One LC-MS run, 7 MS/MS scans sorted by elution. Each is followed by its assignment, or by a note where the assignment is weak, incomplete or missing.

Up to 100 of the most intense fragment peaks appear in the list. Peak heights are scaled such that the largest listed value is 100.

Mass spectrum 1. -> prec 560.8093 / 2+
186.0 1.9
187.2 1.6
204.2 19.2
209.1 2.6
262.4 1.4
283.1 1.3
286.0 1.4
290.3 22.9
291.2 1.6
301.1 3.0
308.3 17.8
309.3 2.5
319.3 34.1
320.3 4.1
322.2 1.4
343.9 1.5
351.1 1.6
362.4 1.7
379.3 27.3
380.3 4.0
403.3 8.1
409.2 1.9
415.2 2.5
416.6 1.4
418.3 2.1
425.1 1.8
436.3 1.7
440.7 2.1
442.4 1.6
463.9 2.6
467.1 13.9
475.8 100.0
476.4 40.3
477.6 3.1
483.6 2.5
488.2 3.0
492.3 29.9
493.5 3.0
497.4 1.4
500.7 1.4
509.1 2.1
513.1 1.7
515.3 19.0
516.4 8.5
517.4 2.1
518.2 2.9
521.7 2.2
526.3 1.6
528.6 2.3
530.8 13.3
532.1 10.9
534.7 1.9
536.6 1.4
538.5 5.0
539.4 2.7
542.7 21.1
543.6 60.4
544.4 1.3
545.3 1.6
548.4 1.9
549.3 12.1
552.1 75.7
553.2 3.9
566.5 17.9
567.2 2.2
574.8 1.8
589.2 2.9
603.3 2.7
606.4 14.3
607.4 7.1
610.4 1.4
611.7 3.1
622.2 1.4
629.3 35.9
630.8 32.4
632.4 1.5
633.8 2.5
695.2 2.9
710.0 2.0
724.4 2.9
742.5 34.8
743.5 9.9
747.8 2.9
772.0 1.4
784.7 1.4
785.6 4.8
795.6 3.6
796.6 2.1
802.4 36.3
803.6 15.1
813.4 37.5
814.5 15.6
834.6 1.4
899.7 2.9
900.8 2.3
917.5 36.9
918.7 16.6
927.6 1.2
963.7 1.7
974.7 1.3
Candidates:
1. GIHAINPVN[Deamidated]GK: almost certain, 99%
Theoretical neutral mass: 1119.6037 Da | Protein's organism: Butyrivibrio fibrisolvens | Stretches of unproven order: G1-I2, G10-K11
Peaks accounted for: y9 2+ 475.8; p-H2O 2+ 552.1; y8 813.4; b9 917.5; b8 802.4; y6 629.3; y7 742.5; y3 319.3; b5 492.3; b4 379.3; b3-H2O 290.3; y2 204.2; y5 515.3; b3 308.3; b9 13C 918.7; y8 13C 814.5; b8 13C 803.6; b6 606.4; y7 13C 743.5; y5 13C 516.4; b6 13C 607.4; b4 13C 380.3; y3-H2O 301.1; y7-H2O 724.4; y4 418.3

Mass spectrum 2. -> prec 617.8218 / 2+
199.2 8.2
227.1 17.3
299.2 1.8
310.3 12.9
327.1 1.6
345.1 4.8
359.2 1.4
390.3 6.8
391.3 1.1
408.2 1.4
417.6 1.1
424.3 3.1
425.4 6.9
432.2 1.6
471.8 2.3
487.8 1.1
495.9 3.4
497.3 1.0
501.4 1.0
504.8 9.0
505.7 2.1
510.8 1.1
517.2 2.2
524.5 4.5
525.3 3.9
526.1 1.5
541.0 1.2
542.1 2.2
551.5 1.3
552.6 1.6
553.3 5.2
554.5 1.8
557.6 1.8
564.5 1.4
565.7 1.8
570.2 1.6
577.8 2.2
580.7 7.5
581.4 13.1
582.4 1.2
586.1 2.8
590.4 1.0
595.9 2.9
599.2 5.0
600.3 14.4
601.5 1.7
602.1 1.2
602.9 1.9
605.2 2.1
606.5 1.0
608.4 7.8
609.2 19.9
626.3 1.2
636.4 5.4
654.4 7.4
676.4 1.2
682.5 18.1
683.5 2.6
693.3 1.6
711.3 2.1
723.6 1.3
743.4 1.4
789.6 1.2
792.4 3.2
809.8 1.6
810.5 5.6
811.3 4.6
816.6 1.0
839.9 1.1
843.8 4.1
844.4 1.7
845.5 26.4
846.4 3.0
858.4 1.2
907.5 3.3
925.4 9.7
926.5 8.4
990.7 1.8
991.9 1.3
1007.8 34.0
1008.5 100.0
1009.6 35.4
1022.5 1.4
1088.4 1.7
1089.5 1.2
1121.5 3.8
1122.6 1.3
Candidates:
1. ILYYTGVN[Deamidated]YK: almost certain, 99%
Theoretical neutral mass: 1233.6281 Da | Stretches of unproven order: Y9-K10
Peaks accounted for: y8 1008.5; y8 13C 1009.6; y7 845.5; p-H2O 2+ 609.2; y6 682.5; b2 227.1; y5 581.4; y2 310.3; b8 925.4; y8 2+ 504.8; a2 199.2; b5 654.4; y3 425.4; b3 390.3; b7 810.5; b5-H2O 636.4; b4 553.3; y4 524.5; y9 1121.5; b8-H2O 907.5; b7-H2O 792.4; y7 13C 846.4; b6 711.3; y9 13C 1122.6; y5 13C 582.4; b3 13C 391.3

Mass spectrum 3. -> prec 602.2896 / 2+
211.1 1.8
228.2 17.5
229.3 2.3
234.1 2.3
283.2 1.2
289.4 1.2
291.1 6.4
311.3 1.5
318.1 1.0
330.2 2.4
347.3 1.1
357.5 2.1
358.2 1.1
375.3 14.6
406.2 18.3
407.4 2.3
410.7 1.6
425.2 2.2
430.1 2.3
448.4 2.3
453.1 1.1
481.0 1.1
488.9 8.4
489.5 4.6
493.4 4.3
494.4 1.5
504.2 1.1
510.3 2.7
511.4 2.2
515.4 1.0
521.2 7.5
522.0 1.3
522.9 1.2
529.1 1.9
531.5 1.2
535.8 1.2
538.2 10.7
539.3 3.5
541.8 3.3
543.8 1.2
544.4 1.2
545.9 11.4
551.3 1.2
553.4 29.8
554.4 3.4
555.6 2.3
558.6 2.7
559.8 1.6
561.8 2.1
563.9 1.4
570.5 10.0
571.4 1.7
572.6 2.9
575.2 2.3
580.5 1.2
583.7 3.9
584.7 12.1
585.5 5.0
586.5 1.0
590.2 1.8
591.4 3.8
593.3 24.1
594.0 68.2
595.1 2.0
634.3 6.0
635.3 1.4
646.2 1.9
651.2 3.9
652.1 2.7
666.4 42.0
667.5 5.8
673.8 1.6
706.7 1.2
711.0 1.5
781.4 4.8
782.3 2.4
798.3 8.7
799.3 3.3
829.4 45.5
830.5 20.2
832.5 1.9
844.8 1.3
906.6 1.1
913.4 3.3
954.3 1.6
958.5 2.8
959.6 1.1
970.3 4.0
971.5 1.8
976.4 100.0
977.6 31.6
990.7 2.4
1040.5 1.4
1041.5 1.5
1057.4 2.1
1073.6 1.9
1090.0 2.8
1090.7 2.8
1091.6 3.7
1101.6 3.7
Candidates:
1. INFYIM[Oxidation]N[Deamidated]GSK: almost certain, 99%
Theoretical neutral mass: 1202.5642 Da | Protein's organism: Butyrivibrio fibrisolvens | Stretches of unproven order: none
Peaks accounted for: y8 976.4; y7 829.4; y6 666.4; y8 13C 977.6; y5 553.4; p-H2O 2+ 593.3; y7 13C 830.5; y4 406.2; b2 228.2; b3 375.3; y9 2+ 545.9; b4 538.2; b6 798.3; y8 2+ 488.9; b4-NH3 521.2; y3 291.1; b5-NH3 634.3; y6 13C 667.5; b6-NH3 781.4; b8 970.3; b4 13C 539.3; y5 13C 554.4; b7 913.4; b6 13C 799.3; y9 1090.7; y8-H2O 958.5; a4 510.3; b6-NH3 13C 782.3; y2 234.1; b9 1057.4; b8 13C 971.5; b5-NH3 13C 635.3; y8-H2O 13C 959.6

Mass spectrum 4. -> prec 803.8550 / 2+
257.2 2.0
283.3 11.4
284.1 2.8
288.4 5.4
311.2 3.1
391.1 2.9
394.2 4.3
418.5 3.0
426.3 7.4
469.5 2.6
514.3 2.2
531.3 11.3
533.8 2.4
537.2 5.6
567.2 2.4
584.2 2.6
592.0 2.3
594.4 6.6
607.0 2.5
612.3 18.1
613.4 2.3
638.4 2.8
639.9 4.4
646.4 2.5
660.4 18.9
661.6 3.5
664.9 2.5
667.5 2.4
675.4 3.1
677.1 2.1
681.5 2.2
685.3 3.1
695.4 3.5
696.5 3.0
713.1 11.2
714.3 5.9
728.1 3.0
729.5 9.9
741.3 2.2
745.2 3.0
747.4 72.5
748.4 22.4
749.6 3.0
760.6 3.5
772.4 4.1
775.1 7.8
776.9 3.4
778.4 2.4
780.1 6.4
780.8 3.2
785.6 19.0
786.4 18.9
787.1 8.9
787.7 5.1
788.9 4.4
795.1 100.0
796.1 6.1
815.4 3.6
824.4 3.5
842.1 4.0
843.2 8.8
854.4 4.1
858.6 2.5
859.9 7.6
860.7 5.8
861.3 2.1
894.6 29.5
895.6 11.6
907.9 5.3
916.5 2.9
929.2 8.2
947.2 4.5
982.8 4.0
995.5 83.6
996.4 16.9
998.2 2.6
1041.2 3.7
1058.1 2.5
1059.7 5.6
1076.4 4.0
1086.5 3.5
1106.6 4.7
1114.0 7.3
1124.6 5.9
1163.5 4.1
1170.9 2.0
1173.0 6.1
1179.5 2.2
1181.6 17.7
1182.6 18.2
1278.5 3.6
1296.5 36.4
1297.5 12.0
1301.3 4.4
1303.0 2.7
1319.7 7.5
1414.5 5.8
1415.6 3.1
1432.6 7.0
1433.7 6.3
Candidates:
1. YFN[Deamidated]GETFSENEIR: almost certain, 99%
Theoretical neutral mass: 1605.6947 Da | Protein's organism: Butyrivibrio fibrisolvens | Stretches of unproven order: Y1-F2, N10-I12
Peaks accounted for: p-H2O 2+ 795.1; y8 995.5; y6 747.4; y11 1296.5; y7 894.6; y6 13C 748.4; y5 660.4; b5 612.3; y10 1181.6; y8 13C 996.4; y11 13C 1297.5; y7 13C 895.6; a2 283.3; y4 531.3; b3 426.3; b12 1432.6; b12 13C 1433.7; y9 1124.6; y9-H2O 1106.6; y11-H2O 1278.5; b2 311.2; a5 584.2; b5 13C 613.4; y4-NH3 514.3

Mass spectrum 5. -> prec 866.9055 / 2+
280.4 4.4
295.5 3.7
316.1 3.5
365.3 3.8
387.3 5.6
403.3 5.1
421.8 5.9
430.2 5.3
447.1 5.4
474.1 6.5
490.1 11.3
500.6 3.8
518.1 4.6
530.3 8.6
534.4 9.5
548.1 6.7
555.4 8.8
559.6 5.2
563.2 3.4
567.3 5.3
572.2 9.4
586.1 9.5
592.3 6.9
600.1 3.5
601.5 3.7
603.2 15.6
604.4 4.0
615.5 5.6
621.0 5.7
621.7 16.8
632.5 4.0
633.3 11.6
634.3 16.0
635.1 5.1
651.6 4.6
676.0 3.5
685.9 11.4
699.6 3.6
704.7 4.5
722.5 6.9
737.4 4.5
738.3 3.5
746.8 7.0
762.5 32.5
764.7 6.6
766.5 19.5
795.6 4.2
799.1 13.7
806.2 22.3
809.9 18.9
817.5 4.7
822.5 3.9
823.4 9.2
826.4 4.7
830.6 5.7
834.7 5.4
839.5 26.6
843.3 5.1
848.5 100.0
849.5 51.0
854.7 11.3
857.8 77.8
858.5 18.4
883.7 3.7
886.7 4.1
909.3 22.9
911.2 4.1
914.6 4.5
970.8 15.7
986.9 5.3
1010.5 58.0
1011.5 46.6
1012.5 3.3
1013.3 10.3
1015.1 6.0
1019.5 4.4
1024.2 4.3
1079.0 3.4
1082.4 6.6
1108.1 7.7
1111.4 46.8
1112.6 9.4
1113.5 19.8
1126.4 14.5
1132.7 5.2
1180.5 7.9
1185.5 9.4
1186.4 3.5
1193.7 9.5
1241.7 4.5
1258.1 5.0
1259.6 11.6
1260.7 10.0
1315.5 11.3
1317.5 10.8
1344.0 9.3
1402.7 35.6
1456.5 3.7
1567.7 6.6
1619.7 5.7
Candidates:
1. LSESGFTTFEDEIEK as its M+1 isotope: almost certain, 99%
Theoretical neutral mass: 1730.7887 Da | Protein's organism: Butyrivibrio fibrisolvens | Stretches of unproven order: G5-F6, D11-K15
Peaks accounted for: p-H2O 2+ 857.8; y8 1010.5; y9 1111.4; y8 13C 1011.5; y12 1402.7; y6 762.5; y7 909.3; y13 2+ 766.5; y14 2+ 809.9; b6-H2O 603.2; y5 633.3; y11 1315.5; b8 823.4; b7 722.5; b14-H2O 1567.7; y5-H2O 615.5; y10-NH3 1241.7; b6-H2O 13C 604.4

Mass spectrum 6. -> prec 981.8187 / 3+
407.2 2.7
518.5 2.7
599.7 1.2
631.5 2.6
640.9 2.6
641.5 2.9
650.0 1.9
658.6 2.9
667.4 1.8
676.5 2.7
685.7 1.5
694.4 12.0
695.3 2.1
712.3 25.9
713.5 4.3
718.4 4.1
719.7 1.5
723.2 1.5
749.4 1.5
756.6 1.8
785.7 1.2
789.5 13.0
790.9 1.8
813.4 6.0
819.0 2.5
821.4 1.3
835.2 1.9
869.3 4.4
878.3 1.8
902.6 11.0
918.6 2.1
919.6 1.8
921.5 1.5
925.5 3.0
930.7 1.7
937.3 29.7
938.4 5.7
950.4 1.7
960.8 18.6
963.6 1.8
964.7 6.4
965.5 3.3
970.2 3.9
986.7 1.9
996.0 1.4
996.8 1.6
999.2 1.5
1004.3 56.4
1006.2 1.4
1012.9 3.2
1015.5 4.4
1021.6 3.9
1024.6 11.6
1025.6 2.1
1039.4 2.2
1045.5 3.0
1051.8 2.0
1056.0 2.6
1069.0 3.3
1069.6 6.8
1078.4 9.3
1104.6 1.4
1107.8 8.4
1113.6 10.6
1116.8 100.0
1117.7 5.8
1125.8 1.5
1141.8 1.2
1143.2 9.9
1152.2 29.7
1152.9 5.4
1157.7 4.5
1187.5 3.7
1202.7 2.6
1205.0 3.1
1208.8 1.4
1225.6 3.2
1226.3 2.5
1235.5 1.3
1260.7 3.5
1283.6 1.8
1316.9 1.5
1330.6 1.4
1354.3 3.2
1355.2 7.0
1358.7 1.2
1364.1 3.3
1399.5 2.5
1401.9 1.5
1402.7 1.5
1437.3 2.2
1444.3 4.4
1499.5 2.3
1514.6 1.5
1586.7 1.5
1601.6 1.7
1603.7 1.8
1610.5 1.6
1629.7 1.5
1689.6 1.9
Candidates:
1. AAYTSFAPGASPSYGAEQN[Deamidated]GLLASLNSVAK: highly likely, 90%
Theoretical neutral mass: 2942.4298 Da | Protein's organism: Butyrivibrio fibrisolvens | Stretches of unproven order: A1-T4, P8-G9, P12-A16, E17-Q18, N19-G20, N26-K30
Peaks accounted for: y23 2+ 1116.8; y20 2+ 1004.3; b10 937.3; y24 2+ 1152.2; b7 712.3; y19 2+ 960.8; y8 789.5; b7-H2O 694.4; b11 1024.6; y9 902.6; b23 2+ 1113.6; y24-H2O 2+ 1143.2; b22 2+ 1078.4; y23-H2O 2+ 1107.8; b10 13C 938.4; y10 1015.5; b7 13C 713.5; y7 718.4; b21 2+ 1021.6; y12 1187.5; b22-H2O 2+ 1069.0; y25 2+ 1225.6; y5 518.5; b4 407.2; y6 631.5; b16 1499.5; y21 2+ 1039.4; b11 13C 1025.6; b7-H2O 13C 695.3

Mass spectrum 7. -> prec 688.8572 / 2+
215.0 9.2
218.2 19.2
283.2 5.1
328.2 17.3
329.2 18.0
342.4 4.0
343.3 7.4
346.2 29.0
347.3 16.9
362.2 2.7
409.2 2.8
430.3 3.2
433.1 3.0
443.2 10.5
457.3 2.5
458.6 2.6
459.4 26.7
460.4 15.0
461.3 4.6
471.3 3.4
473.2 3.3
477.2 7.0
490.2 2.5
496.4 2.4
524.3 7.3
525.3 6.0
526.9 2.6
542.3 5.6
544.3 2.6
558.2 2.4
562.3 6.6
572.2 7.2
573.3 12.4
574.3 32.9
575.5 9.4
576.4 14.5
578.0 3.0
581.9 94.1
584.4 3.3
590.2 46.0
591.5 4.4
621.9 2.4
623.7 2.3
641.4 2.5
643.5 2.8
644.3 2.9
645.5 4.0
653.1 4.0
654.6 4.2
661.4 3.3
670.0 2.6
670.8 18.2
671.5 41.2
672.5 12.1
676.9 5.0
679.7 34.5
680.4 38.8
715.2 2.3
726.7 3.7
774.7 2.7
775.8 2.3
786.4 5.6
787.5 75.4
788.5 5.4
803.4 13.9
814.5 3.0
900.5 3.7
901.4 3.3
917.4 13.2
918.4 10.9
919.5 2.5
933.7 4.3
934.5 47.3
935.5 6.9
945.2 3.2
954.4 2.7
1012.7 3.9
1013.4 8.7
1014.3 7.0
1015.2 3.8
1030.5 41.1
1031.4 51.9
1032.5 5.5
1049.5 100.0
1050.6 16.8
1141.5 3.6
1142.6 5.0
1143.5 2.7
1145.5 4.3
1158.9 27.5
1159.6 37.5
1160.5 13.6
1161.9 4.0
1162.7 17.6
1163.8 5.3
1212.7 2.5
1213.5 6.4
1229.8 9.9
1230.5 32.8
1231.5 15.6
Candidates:
1. DVIDFVNN[Deamidated]IQAK: more likely than not, 80%
2. DVIDFVNNIQ[Deamidated]AK: less likely, 15%
Localization is not certain.
Protein's organism: Butyrivibrio fibrisolvens
Peaks accounted for (first sequence): y9 1049.5; y10 2+ 581.9; y7 787.5; b9 1031.4; y8 934.5; b5 590.2; b10 1159.6; p-H2O 2+ 679.7; y5 574.3; b11 1230.5; y3 346.2; y4 459.4; y2 218.2; y3-NH3 329.2; y10 1162.7; b3 328.2; y9 13C 1050.6; b11 13C 1231.5; b7 803.4; b10 13C 1160.5; b4 443.2; y5 13C 575.5; b2 215.0; b9-H2O 1013.4; b9-H2O 13C 1014.3; y8 13C 935.5; a5 562.3; b11-NH3 1213.5; b7-NH3 786.4; y7 13C 788.5; y10 13C 1163.8; b10-NH3 1142.6; b8-H2O 900.5; b10-H2O 1141.5; b10-NH3 13C 1143.5; b11-H2O 1212.7

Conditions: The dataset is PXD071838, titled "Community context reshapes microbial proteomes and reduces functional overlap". Seven gut bacterial species were grown in YCFA medium with wheat straw fiber or fructose as single cultures, pairwise cultures and four-member consortia to test how community partners reshape each species' proteome. Cell pellets and culture supernatants were profiled by GeLC-MS/MS or fractionated shotgun proteomics. Pellets sonicated, supernatant proteins enriched with StrataClean beads; SDS-PAGE lanes cut and in-gel digested (pairwise pellets: S-Trap plus basic pH RP fractionation). C18 nanoLC 100 min gradient, CID on LTQ Orbitrap, Orbitrap Velos Pro or Orbitrap Elite. The proteins had been digested by trypsin. Spectra were acquired by CID fragmentation. Fragment tolerance: 0.5 m/z.